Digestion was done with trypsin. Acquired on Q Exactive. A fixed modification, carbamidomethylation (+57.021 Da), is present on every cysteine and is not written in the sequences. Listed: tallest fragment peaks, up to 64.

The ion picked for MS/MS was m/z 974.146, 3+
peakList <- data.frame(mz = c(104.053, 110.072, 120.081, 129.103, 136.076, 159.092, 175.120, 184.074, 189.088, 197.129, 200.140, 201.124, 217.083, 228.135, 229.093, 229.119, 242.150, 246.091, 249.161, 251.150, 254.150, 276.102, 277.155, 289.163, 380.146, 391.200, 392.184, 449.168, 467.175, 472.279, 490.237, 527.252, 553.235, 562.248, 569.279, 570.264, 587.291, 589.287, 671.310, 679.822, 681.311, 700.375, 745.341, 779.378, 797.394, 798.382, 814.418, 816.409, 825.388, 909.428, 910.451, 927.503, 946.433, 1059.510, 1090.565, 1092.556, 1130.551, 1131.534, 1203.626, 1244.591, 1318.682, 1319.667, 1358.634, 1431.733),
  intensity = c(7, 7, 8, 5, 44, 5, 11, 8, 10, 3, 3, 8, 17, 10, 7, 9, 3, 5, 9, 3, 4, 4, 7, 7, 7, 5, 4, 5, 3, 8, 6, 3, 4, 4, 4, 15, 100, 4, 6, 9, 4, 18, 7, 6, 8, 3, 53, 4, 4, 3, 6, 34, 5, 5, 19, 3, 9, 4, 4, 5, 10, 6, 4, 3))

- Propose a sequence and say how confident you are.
  SEYSLTQHLANNMIDLYINLPSNNR, probability 99%

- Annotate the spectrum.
  imm. M 104.053; imm. H 110.072; imm. Y 136.076; y1+ 175.120; a2+ 189.088; IN-CO internal 200.140; SL internal 201.124; b2+ 217.083; IN internal 228.135; NN internal 229.093; ID internal 229.119; NM internal 246.091; LY-CO internal 249.161; HL internal 251.150; LY internal 277.155; y2+ 289.163; b3+ 380.146; YIN internal 391.200; DLY internal 392.184; b4-H2O+ 449.168; b4+ 467.175; y4+ 490.237; b5-H2O+ 562.248; y5-H2O+ 569.279; y5-NH3+ 570.264; y5+ 587.291; b12-NH3++ 671.310; b12++ 679.822; b6+ 681.311; y6+ 700.375; b13++ 745.341; y7-NH3+ 797.394; y7+ 814.418; y8+ 927.503; b8+ 946.433; b9+ 1059.510; y9+ 1090.565; b10+ 1130.551; b11+ 1244.591; y11+ 1318.682; b12+ 1358.634

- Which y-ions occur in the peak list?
  y1, y2, y4, y5, y6, y7, y8, y9 and y11.

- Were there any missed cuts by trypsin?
  None present.

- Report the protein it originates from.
  Multifunctional protein pyr-3 (pyr-3, Q7S8A6), residues 1424 to 1448.